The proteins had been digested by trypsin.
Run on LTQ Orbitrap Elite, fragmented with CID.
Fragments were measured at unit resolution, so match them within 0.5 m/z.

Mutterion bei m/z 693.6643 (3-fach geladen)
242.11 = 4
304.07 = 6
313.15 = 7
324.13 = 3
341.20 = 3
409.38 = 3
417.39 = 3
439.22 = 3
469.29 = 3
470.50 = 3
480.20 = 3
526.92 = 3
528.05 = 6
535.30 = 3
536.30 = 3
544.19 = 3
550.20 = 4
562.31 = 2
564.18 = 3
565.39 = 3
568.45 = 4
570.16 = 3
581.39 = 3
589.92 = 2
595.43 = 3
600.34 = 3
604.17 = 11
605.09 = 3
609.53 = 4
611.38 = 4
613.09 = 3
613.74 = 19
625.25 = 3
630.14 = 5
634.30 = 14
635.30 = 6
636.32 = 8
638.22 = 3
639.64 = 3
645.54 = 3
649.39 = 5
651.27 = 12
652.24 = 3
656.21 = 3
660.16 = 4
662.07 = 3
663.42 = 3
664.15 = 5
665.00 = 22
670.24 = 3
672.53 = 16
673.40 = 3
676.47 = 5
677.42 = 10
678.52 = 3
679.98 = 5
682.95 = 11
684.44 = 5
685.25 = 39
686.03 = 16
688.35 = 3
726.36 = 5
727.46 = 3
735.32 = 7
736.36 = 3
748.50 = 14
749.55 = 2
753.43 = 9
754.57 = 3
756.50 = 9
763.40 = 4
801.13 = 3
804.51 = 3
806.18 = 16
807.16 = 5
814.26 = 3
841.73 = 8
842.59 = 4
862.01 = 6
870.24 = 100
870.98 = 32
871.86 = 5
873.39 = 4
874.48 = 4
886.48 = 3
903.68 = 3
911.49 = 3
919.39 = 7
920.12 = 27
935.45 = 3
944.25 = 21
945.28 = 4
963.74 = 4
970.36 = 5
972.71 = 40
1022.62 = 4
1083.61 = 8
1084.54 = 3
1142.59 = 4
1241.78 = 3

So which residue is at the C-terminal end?
Arginine, i.e. R.

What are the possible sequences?
AGLVGADGATHQGAFDMAYAR (confident, 99%)

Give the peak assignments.
870.24 -> y17++, 944.25 -> y8 or b20-H2O++, 613.74 -> y18+++, 806.18 -> y15++, 748.50 -> y14++, 651.27 -> y19+++, 604.17 -> b14++, 677.42 -> b15++, 726.36 -> y6, 873.39 -> y7, 242.11 -> b3, 611.38 -> y5, 341.20 -> b4, 469.29 -> b6, 727.46 -> y6 isotope